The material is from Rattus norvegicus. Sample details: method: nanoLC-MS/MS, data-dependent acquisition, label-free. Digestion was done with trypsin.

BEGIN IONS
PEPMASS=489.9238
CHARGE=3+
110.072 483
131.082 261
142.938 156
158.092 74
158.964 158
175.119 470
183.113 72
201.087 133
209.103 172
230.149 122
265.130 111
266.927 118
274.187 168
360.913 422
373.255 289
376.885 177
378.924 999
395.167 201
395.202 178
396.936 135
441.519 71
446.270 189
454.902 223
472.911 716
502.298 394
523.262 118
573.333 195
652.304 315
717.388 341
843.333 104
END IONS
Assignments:
110.072,immonium H
175.119,y1
502.298,y4
717.388,y7
652.304,b6
373.255,y3
131.082,a1
395.167,int. HAGE
573.333,y5
395.202,b3
209.103,int. HA
274.187,y2
201.087,int. AE
230.149,a2
523.262,b5
158.092,y1-NH3
Proposed sequence: (+57.02)-TVHAGEVGSAEVVR [about even, 50%]; or TVH(+57.02)AGEVGSAEVVR [less likely, 25%]
The doubt is over which residue is modified.